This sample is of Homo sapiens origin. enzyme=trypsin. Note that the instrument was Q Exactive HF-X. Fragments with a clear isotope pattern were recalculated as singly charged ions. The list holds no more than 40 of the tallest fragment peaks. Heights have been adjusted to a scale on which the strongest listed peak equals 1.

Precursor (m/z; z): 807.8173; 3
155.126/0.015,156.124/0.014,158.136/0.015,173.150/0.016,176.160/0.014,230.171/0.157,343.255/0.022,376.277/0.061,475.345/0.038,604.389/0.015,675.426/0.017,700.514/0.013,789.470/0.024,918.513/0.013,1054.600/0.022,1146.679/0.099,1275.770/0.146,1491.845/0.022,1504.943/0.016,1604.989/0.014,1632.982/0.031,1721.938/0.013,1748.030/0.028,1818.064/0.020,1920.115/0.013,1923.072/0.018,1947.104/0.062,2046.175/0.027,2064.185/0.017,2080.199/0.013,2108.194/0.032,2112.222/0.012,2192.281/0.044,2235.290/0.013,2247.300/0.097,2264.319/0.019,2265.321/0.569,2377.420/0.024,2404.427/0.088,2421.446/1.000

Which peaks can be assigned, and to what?
2421.446 p, 230.171 intact tag, 1275.770 y7, 1146.679 b6, 1947.104 b11, 376.277 y1, 475.345 y2, 1632.982 b8, 2046.175 b12, 789.470 y5, 1491.845 y9, 343.255 b1, 1818.064 b10, 675.426 y4, 604.389 y3, 1604.989 a8, 700.514 b2, 1721.938 y11, 918.513 y6

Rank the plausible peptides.
(+229.16)-LK(+229.16)TETDK(+229.16)ENAEVK(+229.16), probability 99%

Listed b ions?
b1, b2, b6, b8, b10, b11 and b12.